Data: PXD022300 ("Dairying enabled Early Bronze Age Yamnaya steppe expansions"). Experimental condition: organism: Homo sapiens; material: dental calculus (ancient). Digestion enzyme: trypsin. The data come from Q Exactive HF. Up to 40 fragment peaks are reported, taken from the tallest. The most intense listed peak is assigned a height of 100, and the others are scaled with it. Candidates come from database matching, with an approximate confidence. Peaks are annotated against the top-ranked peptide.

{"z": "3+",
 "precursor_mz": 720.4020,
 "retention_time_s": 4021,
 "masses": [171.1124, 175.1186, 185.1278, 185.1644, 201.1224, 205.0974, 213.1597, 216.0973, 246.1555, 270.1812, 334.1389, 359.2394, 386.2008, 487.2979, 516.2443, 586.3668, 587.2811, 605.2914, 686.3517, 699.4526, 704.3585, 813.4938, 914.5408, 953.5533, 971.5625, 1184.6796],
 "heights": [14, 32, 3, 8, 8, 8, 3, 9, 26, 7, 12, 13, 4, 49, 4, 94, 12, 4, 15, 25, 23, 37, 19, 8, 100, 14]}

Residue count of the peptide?
Peptide length = 22 residues.

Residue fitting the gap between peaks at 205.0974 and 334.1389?
gap=129.0415; residue=glutamate (E); residue mass=129.0426

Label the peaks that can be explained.
175.1186 y1, 246.1555 y2, 359.2394 y3, 487.2979 y4, 586.3668 y5, 699.4526 y6, 813.4938 y7, 914.5408 y8, 971.5625 y9, 1184.6796 y12, 205.0974 b2, 334.1389 b3, 605.2914 b6, 704.3585 b7, 953.5533 y9-H2O, 516.2443 b5-H2O, 587.2811 b6-H2O, 686.3517 b7-H2O, 171.1124 int. VA, 185.1278 int. IA, 185.1644 int. IV-CO, 201.1224 int. TV, 213.1597 int. IV, 216.0973 int. TN, 270.1812 int. VAV, 386.2008 int. GTNI

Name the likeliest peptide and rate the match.
FGETVAVVATGGVGTNIVQIAR
Probability correct: 0.99
Other candidates: none